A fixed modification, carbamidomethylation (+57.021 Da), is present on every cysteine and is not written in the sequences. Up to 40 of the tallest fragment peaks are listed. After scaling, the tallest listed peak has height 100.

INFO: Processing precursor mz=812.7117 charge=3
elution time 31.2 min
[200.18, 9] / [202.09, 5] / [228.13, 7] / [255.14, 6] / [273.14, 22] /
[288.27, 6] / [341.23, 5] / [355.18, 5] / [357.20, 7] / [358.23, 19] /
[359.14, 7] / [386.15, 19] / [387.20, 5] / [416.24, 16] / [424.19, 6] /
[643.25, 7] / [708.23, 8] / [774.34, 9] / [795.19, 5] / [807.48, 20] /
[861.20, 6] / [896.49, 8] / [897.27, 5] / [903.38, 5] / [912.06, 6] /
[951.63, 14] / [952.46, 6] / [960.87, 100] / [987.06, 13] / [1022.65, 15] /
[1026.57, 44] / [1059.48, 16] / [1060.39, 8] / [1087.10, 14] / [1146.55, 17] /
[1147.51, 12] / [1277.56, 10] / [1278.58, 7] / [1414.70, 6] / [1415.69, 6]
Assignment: ASNIMPSSSFHMSPTSNEDLRK - confident
Elemental formula: C101H162N30O36S2; Theoretical neutral mass: 2435.1209 Da; Matched intensity: 61%; Cleavages seen: 10 of 21; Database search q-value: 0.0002; Organism: Homo sapiens; Neutral mass: 2435.113 Da
Assigned peaks:
y17(2+): 960.87
b3: 273.14
b4: 386.15
a4: 358.23
y10: 1146.55
y9: 1059.48
y3: 416.24
y17-18(2+): 951.63
y10+i: 1147.51
y11: 1277.56
y6: 774.34
y12(2+): 708.23
y9+i: 1060.39
y11+i: 1278.58
y5-17: 643.25
y16(2+): 912.06
b3-18: 255.14
y12+i: 1415.69
y12: 1414.70
b4+i: 387.20

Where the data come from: Species in the dataset: Homo sapiens and Human coronavirus OC43. Proteins were subjected to digestion with trypsin. MS2 spectra: HCD, acquired on Orbitrap Fusion Lumos. The fragment scans are low resolution (about ±0.5 m/z).